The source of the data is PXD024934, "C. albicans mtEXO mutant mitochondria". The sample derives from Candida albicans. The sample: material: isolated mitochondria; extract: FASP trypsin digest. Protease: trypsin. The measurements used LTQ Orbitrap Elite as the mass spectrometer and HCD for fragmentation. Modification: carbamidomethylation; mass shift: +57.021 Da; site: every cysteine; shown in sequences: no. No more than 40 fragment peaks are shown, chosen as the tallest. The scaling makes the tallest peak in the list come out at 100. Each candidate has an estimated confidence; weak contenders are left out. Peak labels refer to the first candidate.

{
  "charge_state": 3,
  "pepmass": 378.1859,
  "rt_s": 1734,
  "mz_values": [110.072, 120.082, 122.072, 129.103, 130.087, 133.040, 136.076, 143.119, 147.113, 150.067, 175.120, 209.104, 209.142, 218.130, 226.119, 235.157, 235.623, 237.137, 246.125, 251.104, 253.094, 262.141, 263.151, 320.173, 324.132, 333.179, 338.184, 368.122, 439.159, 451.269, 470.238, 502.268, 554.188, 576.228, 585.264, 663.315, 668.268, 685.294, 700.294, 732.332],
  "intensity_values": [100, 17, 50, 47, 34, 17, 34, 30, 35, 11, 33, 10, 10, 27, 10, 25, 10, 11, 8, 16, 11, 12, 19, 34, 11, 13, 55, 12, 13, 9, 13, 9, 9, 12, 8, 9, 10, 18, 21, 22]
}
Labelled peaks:
110.07 → imm(H)
120.08 → imm(F)
129.10 → y1-H2O
130.09 → y1-NH3
147.11 → y1
235.62 → y4 2+
262.14 → y2
324.13 → internal HAD
333.18 → y3
470.24 → y4
663.32 → b6
Sequences that fit:
#1 QKDFGSHADK (prob. 0.90)
Modified residues: none | Formula: C48H73N15O17 | Calculated mass: 1131.5309 Da | Error: +4.4 ppm | Share of listed intensity explained: 35% | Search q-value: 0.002 | Protein's organism: Candida albicans | Stretches of unproven order: Q1-S6